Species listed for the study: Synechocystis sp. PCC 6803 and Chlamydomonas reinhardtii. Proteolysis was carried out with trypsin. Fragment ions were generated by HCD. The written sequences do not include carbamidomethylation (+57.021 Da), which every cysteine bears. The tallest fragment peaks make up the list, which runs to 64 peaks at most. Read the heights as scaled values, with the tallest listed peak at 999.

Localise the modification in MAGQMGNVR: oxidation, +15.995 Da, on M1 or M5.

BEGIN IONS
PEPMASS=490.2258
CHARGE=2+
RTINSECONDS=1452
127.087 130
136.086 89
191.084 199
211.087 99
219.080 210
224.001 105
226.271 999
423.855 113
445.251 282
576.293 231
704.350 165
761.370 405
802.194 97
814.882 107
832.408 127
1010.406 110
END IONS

The modification sits at M1, so the peptide is M[+15.9949]AGQMGNVR. The observation of b2 at 219.080, y5 at 576.293 and y7 at 761.370 is consistent with M1 and inconsistent with M5.

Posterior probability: 0.99
Labelled peaks: 191.084 = a2, 219.080 = b2, 445.251 = y4, 576.293 = y5, 704.350 = y6, 761.370 = y7, 832.408 = y8